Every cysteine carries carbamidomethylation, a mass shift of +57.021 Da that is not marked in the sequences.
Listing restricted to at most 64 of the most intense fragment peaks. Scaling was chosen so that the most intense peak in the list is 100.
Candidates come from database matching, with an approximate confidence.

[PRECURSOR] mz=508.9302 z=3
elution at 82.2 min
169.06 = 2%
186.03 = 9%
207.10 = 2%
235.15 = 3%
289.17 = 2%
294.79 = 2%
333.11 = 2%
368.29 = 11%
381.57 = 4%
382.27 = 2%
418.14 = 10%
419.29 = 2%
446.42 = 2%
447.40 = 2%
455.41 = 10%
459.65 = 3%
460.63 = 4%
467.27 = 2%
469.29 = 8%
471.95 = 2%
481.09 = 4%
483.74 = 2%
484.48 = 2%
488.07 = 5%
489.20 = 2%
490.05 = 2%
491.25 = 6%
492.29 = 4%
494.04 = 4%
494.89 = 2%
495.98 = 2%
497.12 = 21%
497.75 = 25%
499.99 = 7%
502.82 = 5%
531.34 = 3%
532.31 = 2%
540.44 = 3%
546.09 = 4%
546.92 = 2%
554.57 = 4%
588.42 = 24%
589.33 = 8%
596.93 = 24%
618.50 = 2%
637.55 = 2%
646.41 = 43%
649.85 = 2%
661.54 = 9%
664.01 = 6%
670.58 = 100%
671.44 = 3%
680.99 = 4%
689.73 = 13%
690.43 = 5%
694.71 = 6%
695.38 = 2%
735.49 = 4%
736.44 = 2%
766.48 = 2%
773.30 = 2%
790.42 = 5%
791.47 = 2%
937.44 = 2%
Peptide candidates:
1. GQFTDKIFGLENR, almost certain, 99%
Modified residues: none | Chemical formula: C68H105N19O21 | Calculated mass: 1523.7732 Da | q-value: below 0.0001 | From protein: Cmp binding factor 1 (NWMN_1734, A0A0H3KHB0) | Species: Staphylococcus aureus | Measured neutral mass: 1523.769 Da
Marked peaks: 169.06 [b2-17], 186.03 [b2], 289.17 [y2], 368.29 [y6^2+], 418.14 [y3], 419.29 [y3 M+1], 469.29 [b8^2+], 497.75 [b9^2+], 588.42 [y5], 589.33 [y5 M+1], 596.93 [y10^2+], 661.54 [y11-18^2+], 670.58 [y11^2+], 735.49 [y6], 790.42 [b7], 791.47 [b7 M+1], 937.44 [b8]

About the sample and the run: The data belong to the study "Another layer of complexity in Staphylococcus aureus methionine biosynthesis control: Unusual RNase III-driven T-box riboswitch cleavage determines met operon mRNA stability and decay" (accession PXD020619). Sample origin: Staphylococcus aureus subsp. aureus str. Newman. Recorded for this sample: strain: Newman; material: cells; medium: chemically defined medium without methionine; treatment: methionine addition after methionine deprivation; dose: 10 mM methionine; time: 60 min after methionine addition; method: Orbitrap Elite, label-free. Proteins were proteolysed with trypsin. The fragments were produced by CID. Expect fragment mass errors of up to 0.5 m/z.